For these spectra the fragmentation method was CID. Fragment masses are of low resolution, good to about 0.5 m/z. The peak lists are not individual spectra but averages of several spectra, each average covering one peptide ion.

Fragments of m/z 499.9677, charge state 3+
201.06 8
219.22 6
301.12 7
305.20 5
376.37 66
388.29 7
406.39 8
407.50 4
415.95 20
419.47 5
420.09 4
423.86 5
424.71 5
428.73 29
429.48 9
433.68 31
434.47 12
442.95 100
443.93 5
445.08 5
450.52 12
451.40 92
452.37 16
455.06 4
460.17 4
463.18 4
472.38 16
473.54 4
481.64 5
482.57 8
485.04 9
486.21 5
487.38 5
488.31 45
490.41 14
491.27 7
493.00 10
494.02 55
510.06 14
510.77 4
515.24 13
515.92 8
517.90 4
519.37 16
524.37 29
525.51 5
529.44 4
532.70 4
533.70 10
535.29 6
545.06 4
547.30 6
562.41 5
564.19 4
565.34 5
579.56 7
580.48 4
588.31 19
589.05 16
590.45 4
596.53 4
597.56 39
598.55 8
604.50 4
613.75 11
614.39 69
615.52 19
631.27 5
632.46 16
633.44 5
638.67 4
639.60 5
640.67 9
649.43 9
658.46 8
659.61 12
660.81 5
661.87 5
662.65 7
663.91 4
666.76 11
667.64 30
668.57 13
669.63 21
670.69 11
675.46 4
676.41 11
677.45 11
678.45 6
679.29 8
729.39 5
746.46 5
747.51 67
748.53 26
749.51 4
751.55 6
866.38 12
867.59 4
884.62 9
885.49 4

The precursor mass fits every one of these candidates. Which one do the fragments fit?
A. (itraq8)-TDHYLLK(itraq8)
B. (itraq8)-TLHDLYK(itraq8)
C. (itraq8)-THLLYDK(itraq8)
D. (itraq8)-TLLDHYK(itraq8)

Option D, (itraq8)-TLLDHYK(itraq8).

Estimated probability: 0.99
What each peak is: b5++ at 442.95 | y1 at 451.40 | y2 at 614.39 | b4 at 747.51 | y3++ at 376.37 | precursor-H2O+++ at 494.02 | y4++ at 433.68 | b6++ at 524.37 | b4 iso1 at 748.53 | y2 iso1 at 615.52 | y1 iso1 at 452.37 | b3 at 632.46 | b2 at 519.37 | y5++ at 490.41 | b5 at 884.62 | b1 at 406.39 | y3 at 751.55 | b3 iso1 at 633.44 | b5 iso1 at 885.49 | a3 at 604.50